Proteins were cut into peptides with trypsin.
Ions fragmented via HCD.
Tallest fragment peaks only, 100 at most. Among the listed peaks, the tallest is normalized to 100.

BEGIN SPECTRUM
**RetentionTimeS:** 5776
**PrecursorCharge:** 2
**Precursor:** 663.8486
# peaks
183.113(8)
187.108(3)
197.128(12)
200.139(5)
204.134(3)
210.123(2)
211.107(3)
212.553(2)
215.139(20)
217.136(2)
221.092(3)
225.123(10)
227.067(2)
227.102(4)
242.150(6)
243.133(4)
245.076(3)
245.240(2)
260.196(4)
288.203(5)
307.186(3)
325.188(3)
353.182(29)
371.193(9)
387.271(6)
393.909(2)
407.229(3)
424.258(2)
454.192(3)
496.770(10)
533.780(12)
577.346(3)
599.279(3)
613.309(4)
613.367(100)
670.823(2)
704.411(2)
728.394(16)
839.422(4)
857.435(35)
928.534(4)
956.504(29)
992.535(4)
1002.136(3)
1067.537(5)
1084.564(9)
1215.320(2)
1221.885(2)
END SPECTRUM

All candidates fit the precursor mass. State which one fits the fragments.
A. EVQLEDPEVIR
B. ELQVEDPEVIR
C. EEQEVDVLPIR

Candidate B. b and y ion matches: 6 for A, 10 for B and 1 for C.

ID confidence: 0.99
Fragment matches: y2 +IR = 288.20 | y3 +V = 387.27 | y5 +PE = 613.37 | y5++ = 307.19 | y6 +D = 728.39 | y7 +E = 857.44 | y8 +V = 956.50 | y9 +Q = 1084.56 | b2 +EL = 243.13 | b3 +Q = 371.19 | y7-H2O = 839.42 | y9-NH3 = 1067.54 | y9-H2O++ = 533.78 | b2-H2O = 225.12 | b3-H2O = 353.18 | a2 = 215.14 | ED-H2O internal = 227.07 | PE internal = 227.10 | LQ internal = 242.15 | ED internal = 245.08